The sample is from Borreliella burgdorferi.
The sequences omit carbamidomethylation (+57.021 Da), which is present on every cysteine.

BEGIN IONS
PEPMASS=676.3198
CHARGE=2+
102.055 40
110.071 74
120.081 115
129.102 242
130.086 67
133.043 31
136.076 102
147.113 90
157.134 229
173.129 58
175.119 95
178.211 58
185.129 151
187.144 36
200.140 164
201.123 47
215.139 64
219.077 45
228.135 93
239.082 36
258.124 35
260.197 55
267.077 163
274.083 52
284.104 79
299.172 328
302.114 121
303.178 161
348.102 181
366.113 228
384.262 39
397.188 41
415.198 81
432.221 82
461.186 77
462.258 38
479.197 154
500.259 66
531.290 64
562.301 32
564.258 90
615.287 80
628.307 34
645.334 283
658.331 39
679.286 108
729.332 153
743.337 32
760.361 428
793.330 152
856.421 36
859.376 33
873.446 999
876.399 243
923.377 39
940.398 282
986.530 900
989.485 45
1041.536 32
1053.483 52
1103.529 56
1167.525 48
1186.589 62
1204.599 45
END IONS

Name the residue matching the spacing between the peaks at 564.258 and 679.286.
The separation is 115.028, consistent with asparagine (N) with deamidation at residue mass 115.027.

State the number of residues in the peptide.
Number of residues: 12.

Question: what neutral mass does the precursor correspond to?
1350.625 Da; that is (m/z − 1.00728) times 2.

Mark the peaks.
ion	m/z
y1	175.119
y5	564.258
y6	679.286
y7	793.330
y8	940.398
y9	1053.483
y10	1167.525
b2	185.129
b3	299.172
y5-64	500.259
y6-64	615.287
y7-64	729.332
y8-64	876.399
y8-17	923.377
y9-64	989.485
y10-64	1103.529
a2	157.134
F immonium	120.081

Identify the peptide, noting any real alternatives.
AINIFNN[+0.9840]GNM[+15.9949]AR
ID confidence: 0.90
Alternative assignments: none found

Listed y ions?
y1, y5, y6, y7, y8, y9 and y10.

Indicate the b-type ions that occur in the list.
b2 and b3.